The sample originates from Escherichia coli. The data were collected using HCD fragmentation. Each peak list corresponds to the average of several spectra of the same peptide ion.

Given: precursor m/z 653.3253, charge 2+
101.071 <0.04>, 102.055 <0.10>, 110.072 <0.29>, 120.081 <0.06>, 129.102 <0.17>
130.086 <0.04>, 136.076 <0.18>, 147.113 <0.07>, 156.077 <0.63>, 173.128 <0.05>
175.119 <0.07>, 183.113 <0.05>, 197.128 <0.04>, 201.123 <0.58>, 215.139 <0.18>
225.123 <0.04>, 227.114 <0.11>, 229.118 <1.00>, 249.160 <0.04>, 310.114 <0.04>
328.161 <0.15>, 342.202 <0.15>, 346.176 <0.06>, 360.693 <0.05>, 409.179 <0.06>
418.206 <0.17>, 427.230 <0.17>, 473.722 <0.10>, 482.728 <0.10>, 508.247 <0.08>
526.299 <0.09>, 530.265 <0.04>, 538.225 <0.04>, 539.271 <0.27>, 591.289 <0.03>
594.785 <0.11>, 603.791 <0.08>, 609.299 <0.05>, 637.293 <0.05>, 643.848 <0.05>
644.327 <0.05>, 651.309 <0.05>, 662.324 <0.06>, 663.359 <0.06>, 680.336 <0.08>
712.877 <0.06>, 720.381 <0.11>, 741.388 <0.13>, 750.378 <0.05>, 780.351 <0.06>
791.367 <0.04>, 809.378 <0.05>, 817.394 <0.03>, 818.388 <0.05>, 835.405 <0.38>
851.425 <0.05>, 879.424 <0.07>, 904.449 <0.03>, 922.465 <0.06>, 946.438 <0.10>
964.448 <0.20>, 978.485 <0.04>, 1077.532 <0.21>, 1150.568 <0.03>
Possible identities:
  VELEN(+0.98)GHVVTAH - firm
Modified residues: deamidation on N5
Share of listed intensity explained: 73%
Cleavages seen: 11 of 11
Source protein: Translation initiation factor IF-1 (infA, P69222)
Position in protein: 24-35
Protein's organism: Escherichia coli
Explained peaks: 156.077 = y1 +H; 227.114 = y2 +A; 328.161 = y3 +T; 427.230 = y4 +V; 526.299 = y5 +V; 663.359 = y6 +H; 720.381 = y7 +G; 360.693 = y7++; 835.405 = y8 +N(+0.98); 418.206 = y8++; 964.448 = y9 +E; 482.728 = y9++; 1077.532 = y10 +L; 539.271 = y10++; 603.791 = y11++ +E; 229.118 = b2 +VE; 342.202 = b3 +L; 780.351 = b7; 879.424 = b8 +V; 978.485 = b9 +V; 1150.568 = b11 +TA; 817.394 = y8-H2O; 946.438 = y9-H2O; 473.722 = y9-H2O++; 530.265 = y10-H2O++; 594.785 = y11-H2O++; 201.123 = a2; 851.425 = a8; 310.114 = int. N(+0.98)GH; 409.179 = int. N(+0.98)GHV; 102.055 = E immonium; 110.072 = H immonium